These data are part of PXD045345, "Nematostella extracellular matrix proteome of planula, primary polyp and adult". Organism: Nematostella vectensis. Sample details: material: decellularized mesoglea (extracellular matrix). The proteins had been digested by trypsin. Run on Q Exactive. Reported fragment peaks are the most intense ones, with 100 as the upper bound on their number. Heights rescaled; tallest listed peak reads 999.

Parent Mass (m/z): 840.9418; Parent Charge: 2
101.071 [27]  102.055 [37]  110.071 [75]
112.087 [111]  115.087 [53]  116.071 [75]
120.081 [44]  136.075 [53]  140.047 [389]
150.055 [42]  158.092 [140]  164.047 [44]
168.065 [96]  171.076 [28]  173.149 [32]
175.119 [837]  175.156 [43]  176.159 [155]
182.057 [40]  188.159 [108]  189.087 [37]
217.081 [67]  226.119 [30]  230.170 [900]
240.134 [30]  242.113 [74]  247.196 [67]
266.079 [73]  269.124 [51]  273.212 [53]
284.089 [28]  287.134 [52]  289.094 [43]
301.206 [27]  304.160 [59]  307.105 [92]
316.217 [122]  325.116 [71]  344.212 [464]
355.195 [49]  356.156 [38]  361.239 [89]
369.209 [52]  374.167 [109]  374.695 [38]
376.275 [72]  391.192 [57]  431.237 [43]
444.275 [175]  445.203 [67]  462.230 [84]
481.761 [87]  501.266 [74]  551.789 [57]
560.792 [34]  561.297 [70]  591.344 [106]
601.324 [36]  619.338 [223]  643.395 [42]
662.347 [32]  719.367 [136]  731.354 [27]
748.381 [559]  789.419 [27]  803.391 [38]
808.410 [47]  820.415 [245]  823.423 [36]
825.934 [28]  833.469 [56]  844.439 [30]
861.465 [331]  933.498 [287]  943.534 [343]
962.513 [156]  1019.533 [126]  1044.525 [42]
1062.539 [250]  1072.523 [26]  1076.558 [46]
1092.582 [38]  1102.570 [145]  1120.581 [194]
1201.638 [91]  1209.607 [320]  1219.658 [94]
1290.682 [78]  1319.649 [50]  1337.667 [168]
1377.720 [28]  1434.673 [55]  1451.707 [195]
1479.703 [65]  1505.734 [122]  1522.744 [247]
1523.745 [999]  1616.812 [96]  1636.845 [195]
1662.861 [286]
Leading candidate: [+229.1629]-NQFEITGTVASER, confident, 99%
Mods: a TMT 6/10/11-plex tag on the N-terminus; Formula: C69[13C]4H118N19[15N]O25; Monoisotopic mass: 1679.8682 Da; Precursor mass error: +0.5 ppm; Share of listed intensity explained: 58%; Cleavages seen: 12 of 12; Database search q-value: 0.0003; Protein: NOMO C-terminal transthyretin-like domain-containing protein (NEMVEDRAFT_v1g13339, A7T4T3); Location: 99-111; Taxon: Nematostella vectensis; Observed mass: 1679.869 Da; Residues the ladder does not order: none
Ions assigned: imm Q = 101.071; imm E = 102.055; imm R-NH3 = 112.087; imm F = 120.081; y(1)-NH3+ = 158.092; y(1)+ = 175.119; internal SE-CO = 189.087; internal SE = 217.081; whole tag = 230.170; y(2)-NH3+ = 287.134; y(2)+ = 304.160; a(1)+ = 316.217; b(1)+ = 344.212; y(3)-NH3+ = 374.167; y(3)+ = 391.192; a(2)+ = 444.275; y(4)-NH3+ = 445.203; y(4)+ = 462.230; y(5)+ = 561.297; a(3)+ = 591.344; b(3)-H2O+ = 601.324; b(3)+ = 619.338; y(6)+ = 662.347; y(7)+ = 719.367; b(4)-NH3+ = 731.354; b(4)+ = 748.381; y(8)-NH3+ = 803.391; y(8)+ = 820.415; a(5)+ = 833.469; b(5)-NH3+ = 844.439; b(5)+ = 861.465; y(9)+ = 933.498; b(6)+ = 962.513; b(7)+ = 1019.533; y(10)-H2O+ = 1044.525; y(10)+ = 1062.539; a(8)+ = 1092.582; b(8)-H2O+ = 1102.570; b(8)+ = 1120.581; b(9)-H2O+ = 1201.638; y(11)+ = 1209.607; b(9)+ = 1219.658; b(10)+ = 1290.682; y(12)-H2O+ = 1319.649; y(12)+ = 1337.667; b(11)+ = 1377.720